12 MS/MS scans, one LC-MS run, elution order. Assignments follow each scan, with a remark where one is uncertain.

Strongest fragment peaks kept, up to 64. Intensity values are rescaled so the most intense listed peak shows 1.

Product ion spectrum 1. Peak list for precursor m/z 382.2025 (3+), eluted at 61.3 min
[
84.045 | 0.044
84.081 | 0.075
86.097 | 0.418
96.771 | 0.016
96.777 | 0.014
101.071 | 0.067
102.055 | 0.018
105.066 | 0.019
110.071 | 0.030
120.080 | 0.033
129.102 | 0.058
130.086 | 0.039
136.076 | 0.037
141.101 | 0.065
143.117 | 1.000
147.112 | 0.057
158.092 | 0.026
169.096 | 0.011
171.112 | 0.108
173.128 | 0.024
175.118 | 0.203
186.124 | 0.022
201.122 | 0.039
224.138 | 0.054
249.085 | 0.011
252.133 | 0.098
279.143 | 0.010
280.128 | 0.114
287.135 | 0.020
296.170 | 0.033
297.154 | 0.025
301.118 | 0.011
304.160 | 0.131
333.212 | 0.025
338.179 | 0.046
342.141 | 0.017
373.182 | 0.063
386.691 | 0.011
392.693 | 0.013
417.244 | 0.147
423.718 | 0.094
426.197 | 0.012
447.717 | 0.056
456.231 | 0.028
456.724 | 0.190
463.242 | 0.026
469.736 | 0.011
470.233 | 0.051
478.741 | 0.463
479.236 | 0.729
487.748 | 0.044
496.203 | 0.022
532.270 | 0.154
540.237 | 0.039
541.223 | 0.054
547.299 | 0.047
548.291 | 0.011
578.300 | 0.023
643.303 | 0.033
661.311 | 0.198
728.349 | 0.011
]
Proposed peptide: GIQK[Carbamidomethyl]EDIER [75%]; anything else [25%]
Fragment ions: immonium E-H2O 84.045; immonium L/I 86.097; immonium Q 101.071; immonium E 102.055; a2 143.117; y1-NH3 158.092; b2 171.112; y1 175.118; y2-NH3 287.135; y2 304.160; y3 417.244; y6²⁺ 423.718; y7-H2O²⁺ 478.741; y7-NH3²⁺ 479.236; y7²⁺ 487.748; y4 532.270; y5-H2O 643.303; y5 661.311; b6 728.349

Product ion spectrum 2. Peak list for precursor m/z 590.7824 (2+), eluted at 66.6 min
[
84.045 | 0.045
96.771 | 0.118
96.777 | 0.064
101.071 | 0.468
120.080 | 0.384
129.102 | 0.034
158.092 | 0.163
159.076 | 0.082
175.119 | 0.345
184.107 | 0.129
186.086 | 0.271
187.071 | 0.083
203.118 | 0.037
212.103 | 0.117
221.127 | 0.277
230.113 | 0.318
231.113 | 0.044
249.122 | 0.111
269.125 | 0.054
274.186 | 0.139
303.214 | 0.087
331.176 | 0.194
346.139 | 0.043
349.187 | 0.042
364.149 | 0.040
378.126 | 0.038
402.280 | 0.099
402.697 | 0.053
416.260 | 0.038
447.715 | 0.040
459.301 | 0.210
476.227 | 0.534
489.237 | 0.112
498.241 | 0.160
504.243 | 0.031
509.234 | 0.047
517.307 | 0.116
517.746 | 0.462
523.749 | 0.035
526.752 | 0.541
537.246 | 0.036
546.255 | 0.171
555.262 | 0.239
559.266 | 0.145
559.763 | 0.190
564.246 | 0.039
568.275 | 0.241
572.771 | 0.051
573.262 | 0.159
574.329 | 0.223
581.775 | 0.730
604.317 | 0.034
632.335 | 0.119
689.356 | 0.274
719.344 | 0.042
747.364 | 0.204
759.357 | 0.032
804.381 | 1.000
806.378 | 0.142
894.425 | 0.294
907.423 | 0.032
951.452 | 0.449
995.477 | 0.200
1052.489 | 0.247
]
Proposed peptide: AGTFDDDK[Carbamidomethyl]VR [55%]; AGTFDDD[Carbamidomethyl]KVR [10%]; AGTFDD[Carbamidomethyl]DKVR [5%]; anything else [30%]
These differ only in where the modification sits.
Fragment ions (first sequence): a2 101.071; immonium F 120.080; y1-NH3 158.092; int(GT) 159.076; y1 175.119; b3-H2O 212.103; int(TF-CO) 221.127; b3 230.113; int(TF-H2O) 231.113; int(TF) 249.122; y2 274.186; int(TFD-H2O) 346.139; int(TFD) 364.149; int(FDD) 378.126; y6²⁺ 402.697; y3 459.301; y7²⁺ 476.227; y8-H2O²⁺ 517.746; y8²⁺ 526.752; y9-H2O²⁺ 546.255; y9²⁺ 555.262; y4 574.329; prec-H2O²⁺ 581.775; y5 689.356; y6 804.381; y7 951.452; y8 1052.489

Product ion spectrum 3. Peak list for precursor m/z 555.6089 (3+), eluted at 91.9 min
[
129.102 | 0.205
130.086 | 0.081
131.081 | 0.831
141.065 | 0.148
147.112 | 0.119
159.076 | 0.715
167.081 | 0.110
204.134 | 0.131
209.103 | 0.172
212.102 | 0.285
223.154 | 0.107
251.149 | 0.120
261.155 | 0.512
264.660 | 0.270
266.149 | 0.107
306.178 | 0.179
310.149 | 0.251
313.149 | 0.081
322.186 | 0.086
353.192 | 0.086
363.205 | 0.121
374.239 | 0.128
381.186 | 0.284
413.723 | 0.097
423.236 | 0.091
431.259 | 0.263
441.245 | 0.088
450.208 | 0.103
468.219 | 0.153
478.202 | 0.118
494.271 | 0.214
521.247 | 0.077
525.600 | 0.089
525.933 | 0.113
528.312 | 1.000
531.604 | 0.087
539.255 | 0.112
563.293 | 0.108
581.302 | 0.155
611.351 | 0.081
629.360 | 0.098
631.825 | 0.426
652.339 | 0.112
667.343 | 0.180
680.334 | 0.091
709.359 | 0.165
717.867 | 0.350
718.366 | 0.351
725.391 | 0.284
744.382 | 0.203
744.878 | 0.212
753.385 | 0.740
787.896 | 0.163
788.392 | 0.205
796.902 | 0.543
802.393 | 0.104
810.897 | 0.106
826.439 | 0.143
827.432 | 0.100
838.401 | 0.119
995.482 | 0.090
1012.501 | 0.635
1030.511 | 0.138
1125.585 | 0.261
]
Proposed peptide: ASATAHIGETN[Ammonia-loss]TPGLGGK [65%]; anything else [35%]
Fragment ions: y1-H2O 129.102; y1-NH3 130.086; y3²⁺ 131.081; b2-H2O 141.065; y1 147.112; b2 159.076; y2 204.134; int(AH) 209.103; b3-H2O 212.102; int(HI-CO) 223.154; int(HI) 251.149; y3 261.155; y6²⁺ 264.660; y7-H2O²⁺ 306.178; int(TAH) 310.149; b4-H2O 313.149; int(AHI) 322.186; y4 374.239; int(ATAH) 381.186; int(TAHI) 423.236; y5 431.259; b6-H2O 521.247; y6 528.312; b6 539.255; y7-H2O 611.351; y7 629.360; b7 652.339; b8 709.359; y15²⁺ 718.366; y16-H2O²⁺ 744.878; y17-H2O²⁺ 788.392; b9 838.401; y11-H2O 995.482

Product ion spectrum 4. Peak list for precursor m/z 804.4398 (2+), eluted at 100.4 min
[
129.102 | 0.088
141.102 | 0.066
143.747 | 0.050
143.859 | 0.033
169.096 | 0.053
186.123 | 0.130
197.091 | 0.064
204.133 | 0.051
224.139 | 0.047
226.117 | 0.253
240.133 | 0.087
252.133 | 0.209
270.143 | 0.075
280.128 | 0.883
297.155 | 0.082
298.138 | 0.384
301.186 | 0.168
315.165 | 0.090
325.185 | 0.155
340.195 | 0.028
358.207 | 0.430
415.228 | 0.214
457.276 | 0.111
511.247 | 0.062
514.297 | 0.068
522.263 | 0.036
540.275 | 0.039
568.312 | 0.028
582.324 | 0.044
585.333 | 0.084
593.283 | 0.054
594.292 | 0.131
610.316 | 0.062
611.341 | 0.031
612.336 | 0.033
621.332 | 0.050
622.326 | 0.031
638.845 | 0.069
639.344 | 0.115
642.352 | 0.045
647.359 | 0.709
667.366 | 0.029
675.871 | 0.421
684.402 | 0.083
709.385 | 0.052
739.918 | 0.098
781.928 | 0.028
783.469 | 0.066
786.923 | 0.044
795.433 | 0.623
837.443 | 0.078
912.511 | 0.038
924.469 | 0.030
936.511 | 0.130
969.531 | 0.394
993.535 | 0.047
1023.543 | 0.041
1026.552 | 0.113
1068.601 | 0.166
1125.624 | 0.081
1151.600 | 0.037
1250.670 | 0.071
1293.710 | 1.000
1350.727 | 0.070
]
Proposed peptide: EK[Carbamidomethyl]PQVGEVVQVGPGK [70%]; anything else [30%]
Fragment ions: y1-H2O 129.102; y2-H2O 186.123; y2 204.133; int(PQ) 226.117; b2-H2O 297.155; b2-NH3 298.138; y3 301.186; b2 315.165; int(PQV) 325.185; y4-H2O 340.195; y4 358.207; y5 457.276; int(PQVGE) 511.247; b4-H2O 522.263; b4 540.275; y6-NH3 568.312; y6 585.333; int(PQVGEV) 610.316; b5-H2O 621.332; y13-NH3²⁺ 638.845; b5 639.344; y13²⁺ 647.359; y7 684.402; y14²⁺ 739.918; y8 783.469; prec-H2O²⁺ 795.433; y9 912.511; b8 924.469; y10 969.531; b9 1023.543; y11 1068.601; b10 1151.600; b11 1250.670; y13 1293.710

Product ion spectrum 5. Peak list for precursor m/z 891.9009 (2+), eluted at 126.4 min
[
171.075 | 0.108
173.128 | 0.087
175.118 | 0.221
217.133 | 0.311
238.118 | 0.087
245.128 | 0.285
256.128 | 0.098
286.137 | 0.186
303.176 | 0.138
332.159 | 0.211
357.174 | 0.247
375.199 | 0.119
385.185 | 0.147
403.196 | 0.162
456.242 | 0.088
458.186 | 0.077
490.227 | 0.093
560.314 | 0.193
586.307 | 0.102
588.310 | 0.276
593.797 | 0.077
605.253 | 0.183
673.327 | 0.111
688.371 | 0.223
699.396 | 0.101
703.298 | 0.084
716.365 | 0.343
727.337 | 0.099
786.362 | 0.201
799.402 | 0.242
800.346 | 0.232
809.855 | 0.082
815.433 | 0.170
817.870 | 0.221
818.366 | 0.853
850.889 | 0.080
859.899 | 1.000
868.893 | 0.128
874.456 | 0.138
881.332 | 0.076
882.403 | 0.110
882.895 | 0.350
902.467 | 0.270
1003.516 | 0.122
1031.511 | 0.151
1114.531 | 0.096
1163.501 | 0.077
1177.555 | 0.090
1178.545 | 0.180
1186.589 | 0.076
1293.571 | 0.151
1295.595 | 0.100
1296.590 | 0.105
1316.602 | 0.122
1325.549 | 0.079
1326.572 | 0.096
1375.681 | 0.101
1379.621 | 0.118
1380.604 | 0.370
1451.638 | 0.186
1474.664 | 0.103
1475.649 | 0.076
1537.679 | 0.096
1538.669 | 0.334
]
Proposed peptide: FPSASDM[Oxidation]ESVQGS[Formyl]IQR [80%]; anything else [20%]
Fragment ions: y1 175.118; a2 217.133; int(PSA-H2O) 238.118; b2 245.128; int(PSA) 256.128; int(GS[Formyl]I) 286.137; y2 303.176; b3 332.159; int(S[Formyl]IQ) 357.174; a4 375.199; b4-H2O 385.185; b4 403.196; int(PSASD) 458.186; b5 490.227; y5 588.310; b6 605.253; y6 716.365; y15-CH4SO²⁺ 786.362; y15-NH3²⁺ 809.855; y7 815.433; y15²⁺ 818.366; prec-CH4SO²⁺ 859.899; b8 881.332; prec-H2O²⁺ 882.895; y8 902.467; y9 1031.511; y10 1178.545; y11 1293.571; y12-CH4SO 1316.602; y12 1380.604; y13 1451.638; y14-CH4SO 1474.664; y14 1538.669

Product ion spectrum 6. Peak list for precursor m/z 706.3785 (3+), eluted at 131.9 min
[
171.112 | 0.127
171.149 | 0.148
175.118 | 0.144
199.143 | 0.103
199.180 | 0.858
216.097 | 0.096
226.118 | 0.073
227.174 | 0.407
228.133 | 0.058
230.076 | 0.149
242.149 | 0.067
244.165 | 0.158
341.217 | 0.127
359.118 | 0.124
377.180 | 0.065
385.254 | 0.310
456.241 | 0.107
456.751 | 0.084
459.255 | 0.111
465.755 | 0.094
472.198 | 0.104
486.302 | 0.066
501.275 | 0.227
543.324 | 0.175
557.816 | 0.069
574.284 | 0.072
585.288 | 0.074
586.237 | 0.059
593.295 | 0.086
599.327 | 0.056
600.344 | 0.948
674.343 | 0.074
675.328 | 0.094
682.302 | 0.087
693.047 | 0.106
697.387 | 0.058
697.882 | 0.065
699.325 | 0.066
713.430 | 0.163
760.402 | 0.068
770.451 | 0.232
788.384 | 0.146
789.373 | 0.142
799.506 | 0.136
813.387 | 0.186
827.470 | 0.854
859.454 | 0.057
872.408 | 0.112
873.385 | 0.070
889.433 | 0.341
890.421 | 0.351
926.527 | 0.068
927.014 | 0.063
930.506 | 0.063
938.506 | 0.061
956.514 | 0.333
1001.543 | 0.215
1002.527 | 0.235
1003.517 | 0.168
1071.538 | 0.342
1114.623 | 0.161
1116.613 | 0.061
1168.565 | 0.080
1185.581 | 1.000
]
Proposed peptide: AVAIM[Oxidation]KAASAALITNTN[Deamidated]SQPK [90%]; AVAIM[Oxidation]KAASAALITN[Deamidated]TNSQPK [5%]
These differ only in where the modification sits.
Fragment ions (first sequence): b2 171.112; b3 242.149; y2 244.165; b10-H2O²⁺ 456.751; y4 459.255; b10²⁺ 465.755; b11²⁺ 501.275; b12²⁺ 557.816; y5 574.284; y6 675.328; y7 789.373; y8-H2O 872.408; y8-NH3 873.385; y8 890.421; b10 930.506; b11 1001.543; b12 1114.623

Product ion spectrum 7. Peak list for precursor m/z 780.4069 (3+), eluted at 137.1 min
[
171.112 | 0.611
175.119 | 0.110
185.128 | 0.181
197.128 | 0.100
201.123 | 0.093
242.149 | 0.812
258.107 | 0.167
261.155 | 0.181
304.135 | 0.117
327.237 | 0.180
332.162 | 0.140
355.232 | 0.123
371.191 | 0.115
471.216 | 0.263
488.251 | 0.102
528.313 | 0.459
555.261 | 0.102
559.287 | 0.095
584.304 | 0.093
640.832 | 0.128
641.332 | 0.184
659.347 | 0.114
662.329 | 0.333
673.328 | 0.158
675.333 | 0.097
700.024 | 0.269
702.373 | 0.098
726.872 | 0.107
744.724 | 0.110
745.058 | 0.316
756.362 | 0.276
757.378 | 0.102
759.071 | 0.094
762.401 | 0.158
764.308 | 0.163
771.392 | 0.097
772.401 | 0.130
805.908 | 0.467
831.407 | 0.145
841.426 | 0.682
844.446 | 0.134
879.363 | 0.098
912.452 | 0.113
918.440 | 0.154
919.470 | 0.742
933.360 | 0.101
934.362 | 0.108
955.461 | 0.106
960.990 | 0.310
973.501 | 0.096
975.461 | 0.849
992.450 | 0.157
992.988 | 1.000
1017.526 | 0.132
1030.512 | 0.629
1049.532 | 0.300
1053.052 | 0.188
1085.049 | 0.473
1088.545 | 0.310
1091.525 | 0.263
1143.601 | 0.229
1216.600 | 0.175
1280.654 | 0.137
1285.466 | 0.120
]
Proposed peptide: AVAIM[Oxidation]K[Formyl]ASATAHIGETNTPGLGGK [90%]
Fragment ions: b2 171.112; int(AI) 185.128; b3 242.149; y3 261.155; a4 327.237; int(AIM[Oxidation]) 332.162; b4 355.232; int(AIM[Oxidation]K[Formyl]) 488.251; y6 528.313; y13²⁺ 640.832; b6-NH3 641.332; y21³⁺ 700.024; y15²⁺ 726.872; prec-CH4SO³⁺ 759.071; y17²⁺ 805.908; y18²⁺ 841.426; y9 844.446; y19²⁺ 919.470; y20-CH4SO²⁺ 960.990; y10 973.501; y20²⁺ 992.988; y21-CH4SO²⁺ 1017.526; y11 1030.512; y21²⁺ 1049.532; y22-CH4SO²⁺ 1053.052; y22²⁺ 1085.049; b23-NH3²⁺ 1088.545; y12 1143.601; y13 1280.654

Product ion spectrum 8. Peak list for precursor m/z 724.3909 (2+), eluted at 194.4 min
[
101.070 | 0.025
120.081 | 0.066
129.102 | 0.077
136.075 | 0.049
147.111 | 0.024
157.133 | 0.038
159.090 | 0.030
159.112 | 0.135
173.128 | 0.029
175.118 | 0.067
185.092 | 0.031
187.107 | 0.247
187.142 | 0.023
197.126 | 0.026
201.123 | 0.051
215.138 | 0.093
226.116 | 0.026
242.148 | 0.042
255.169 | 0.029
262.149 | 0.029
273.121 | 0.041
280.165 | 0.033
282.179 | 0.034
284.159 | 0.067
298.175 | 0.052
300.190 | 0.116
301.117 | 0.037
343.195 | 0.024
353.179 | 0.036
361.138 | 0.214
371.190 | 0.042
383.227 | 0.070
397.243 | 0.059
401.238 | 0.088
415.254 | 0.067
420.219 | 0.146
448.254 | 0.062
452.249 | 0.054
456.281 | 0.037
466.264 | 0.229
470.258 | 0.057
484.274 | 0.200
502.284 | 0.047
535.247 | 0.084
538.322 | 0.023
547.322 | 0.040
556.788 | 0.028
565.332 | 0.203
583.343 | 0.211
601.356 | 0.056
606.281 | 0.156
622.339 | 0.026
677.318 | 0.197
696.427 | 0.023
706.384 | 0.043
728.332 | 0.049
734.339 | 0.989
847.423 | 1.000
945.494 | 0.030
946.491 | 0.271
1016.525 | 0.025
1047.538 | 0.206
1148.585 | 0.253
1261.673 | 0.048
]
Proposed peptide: unknown

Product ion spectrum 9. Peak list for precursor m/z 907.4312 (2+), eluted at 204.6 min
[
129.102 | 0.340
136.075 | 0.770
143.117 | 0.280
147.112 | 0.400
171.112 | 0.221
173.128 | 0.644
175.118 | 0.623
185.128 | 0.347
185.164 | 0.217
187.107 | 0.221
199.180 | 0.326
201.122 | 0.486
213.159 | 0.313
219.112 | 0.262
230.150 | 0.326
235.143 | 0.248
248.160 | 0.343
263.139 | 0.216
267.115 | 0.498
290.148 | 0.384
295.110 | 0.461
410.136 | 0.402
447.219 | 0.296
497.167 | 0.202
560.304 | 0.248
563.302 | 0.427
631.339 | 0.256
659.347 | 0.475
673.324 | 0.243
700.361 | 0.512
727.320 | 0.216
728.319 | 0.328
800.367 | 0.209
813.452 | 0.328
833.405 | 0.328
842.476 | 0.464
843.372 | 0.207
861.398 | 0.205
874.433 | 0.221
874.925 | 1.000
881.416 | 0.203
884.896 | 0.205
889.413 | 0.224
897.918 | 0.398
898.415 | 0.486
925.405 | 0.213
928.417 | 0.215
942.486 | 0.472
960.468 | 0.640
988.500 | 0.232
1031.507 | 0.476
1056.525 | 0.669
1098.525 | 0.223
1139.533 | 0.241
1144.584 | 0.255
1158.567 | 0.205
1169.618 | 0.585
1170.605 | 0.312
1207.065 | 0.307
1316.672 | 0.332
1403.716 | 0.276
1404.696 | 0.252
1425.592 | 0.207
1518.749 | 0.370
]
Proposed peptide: M[Oxidation]FDSFLNELHSDITK as its M+1 isotope [99%]
Fragment ions: y1-H2O 129.102; y1 147.112; y2-H2O 230.150; y2 248.160; a2 267.115; b2 295.110; b3 410.136; b4 497.167; y5 563.302; y6 700.361; y7 813.452; y14²⁺ 833.405; prec-CH4SO²⁺ 874.925; prec-H2O²⁺ 897.918; prec-NH3²⁺ 898.415; y8 942.486; y9 1056.525; y10 1169.618; y11 1316.672; y12 1403.716; y13 1518.749

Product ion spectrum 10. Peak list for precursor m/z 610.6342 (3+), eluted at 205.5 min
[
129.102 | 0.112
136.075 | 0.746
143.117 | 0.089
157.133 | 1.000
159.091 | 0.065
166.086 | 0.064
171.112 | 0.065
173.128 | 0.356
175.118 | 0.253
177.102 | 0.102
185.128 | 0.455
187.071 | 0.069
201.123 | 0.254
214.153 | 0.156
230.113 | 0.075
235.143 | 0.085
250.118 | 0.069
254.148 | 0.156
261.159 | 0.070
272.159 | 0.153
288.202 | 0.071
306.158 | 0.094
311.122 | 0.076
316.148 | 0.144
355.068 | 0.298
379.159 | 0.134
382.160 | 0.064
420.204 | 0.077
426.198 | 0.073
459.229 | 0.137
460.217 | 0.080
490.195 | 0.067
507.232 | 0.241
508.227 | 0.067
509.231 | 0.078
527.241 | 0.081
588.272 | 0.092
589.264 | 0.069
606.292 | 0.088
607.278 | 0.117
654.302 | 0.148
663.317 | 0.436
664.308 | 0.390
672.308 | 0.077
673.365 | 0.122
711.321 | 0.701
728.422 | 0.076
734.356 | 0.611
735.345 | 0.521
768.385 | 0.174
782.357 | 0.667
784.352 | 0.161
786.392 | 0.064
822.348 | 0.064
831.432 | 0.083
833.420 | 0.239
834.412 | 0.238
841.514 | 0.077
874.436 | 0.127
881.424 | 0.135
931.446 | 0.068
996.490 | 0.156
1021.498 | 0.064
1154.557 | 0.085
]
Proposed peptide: ALSID[Carbamidomethyl]AGTYVAGFSNMR [70%]; anything else [30%]
Fragment ions: immonium Y 136.075; int(VA-CO) 143.117; a2 157.133; int(VA) 171.112; int(LS-CO) 173.128; y1 175.118; b2 185.128; int(LS) 201.123; int(AGT) 230.113; b3-H2O 254.148; b3 272.159; y2 306.158; y3 420.204; y4 507.232; y5 654.302; y6 711.321; b8-H2O 768.385; y7 782.357; b8 786.392; y8 881.424; b9-H2O 931.446

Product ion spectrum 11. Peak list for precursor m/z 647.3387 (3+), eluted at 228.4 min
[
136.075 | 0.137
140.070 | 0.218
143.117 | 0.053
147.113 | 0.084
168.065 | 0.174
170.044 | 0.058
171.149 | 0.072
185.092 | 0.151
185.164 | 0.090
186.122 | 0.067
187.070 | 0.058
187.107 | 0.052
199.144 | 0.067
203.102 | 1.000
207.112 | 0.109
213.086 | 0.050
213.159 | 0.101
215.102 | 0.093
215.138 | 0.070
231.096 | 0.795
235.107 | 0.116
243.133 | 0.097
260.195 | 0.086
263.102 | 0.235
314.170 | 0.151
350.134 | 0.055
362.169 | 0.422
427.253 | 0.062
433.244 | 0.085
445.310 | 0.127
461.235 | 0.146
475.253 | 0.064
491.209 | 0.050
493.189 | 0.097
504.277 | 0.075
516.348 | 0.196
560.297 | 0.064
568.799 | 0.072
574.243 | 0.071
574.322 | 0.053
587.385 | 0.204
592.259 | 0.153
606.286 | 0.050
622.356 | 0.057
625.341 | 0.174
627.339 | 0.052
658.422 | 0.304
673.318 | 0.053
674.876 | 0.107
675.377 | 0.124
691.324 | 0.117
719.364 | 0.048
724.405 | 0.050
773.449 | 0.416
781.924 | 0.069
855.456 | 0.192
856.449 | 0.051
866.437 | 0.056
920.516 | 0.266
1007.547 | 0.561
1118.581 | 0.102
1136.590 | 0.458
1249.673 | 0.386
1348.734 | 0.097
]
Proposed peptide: TEFDVVLESFDAAAK[Carbamidomethyl]IK [85%]; TEFDVVLESFDAAAKIK[Carbamidomethyl] [5%]
These differ only in where the modification sits.
Fragment ions (first sequence): y1 147.113; int(VV-CO) 171.149; int(VL-CO) 185.164; int(DA) 187.070; int(DV-CO) 187.107; int(VV) 199.144; a2 203.102; int(SF-CO) 207.112; b2-H2O 213.086; int(VL) 213.159; int(DV) 215.102; int(LE-CO) 215.138; b2 231.096; int(SF) 235.107; int(LE) 243.133; y2 260.195; int(FD) 263.102; int(DVV) 314.170; int(SFD) 350.134; int(FDV) 362.169; int(DVVL) 427.253; y3 445.310; int(FDVV) 461.235; int(EFDV) 491.209; b4 493.189; y9²⁺ 504.277; y4 516.348; y10²⁺ 568.799; b5-H2O 574.243; y5 587.385; b5 592.259; y11²⁺ 625.341; y6 658.422; b6-H2O 673.318; y12²⁺ 674.876; y12²⁺ iso1 675.377; b6 691.324; y13²⁺ 724.405; y7 773.449; y14²⁺ 781.924; y15²⁺ 855.456; y8 920.516; y9 1007.547; y10-H2O 1118.581; y10 1136.590; y11 1249.673; y12 1348.734

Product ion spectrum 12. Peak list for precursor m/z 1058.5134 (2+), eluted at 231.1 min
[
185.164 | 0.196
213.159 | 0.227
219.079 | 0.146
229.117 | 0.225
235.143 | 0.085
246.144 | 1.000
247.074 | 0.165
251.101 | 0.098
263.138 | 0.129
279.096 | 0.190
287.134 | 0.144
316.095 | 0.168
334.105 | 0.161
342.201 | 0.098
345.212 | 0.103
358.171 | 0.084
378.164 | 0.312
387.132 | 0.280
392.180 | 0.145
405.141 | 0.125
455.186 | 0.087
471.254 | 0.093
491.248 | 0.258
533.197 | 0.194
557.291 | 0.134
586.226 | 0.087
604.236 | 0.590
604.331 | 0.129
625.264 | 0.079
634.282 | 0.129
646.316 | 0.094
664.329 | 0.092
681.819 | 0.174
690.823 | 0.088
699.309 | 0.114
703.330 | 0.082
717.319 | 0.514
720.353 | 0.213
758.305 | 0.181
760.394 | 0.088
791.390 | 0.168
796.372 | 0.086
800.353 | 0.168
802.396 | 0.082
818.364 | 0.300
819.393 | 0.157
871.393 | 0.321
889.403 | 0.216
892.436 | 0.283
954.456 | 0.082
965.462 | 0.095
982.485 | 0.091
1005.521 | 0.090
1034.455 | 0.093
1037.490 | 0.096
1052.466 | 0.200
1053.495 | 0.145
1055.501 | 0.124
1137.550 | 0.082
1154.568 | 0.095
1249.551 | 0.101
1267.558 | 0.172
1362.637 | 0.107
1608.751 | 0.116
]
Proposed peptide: DMSAQALTAYNTLLDYVIN [99%]
Fragment ions: int(VI-CO) 185.164; int(VI) 213.159; a2 219.079; y2-NH3 229.117; int(YV-CO) 235.143; y2 246.144; b2 247.074; int(DY-CO) 251.101; int(YV) 263.138; int(DY) 279.096; int(SAQ) 287.134; b3-H2O 316.095; b3 334.105; int(LLD) 342.201; y3 345.212; int(SAQA) 358.171; int(DYV) 378.164; b4-H2O 387.132; int(LDY) 392.180; b4 405.141; y4-NH3 491.248; b5 533.197; b6-H2O 586.226; b6 604.236; b7-H2O 699.309; b7 717.319; b8-H2O 800.353; b8 818.364; b9-H2O 871.393; b9 889.403; b10-H2O 1034.455; b10 1052.466; b12-H2O 1249.551; b12 1267.558; b13-H2O 1362.637; b15 1608.751

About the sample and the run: The digestion used trypsin. MS instrument: Q Exactive | fragmentation: HCD.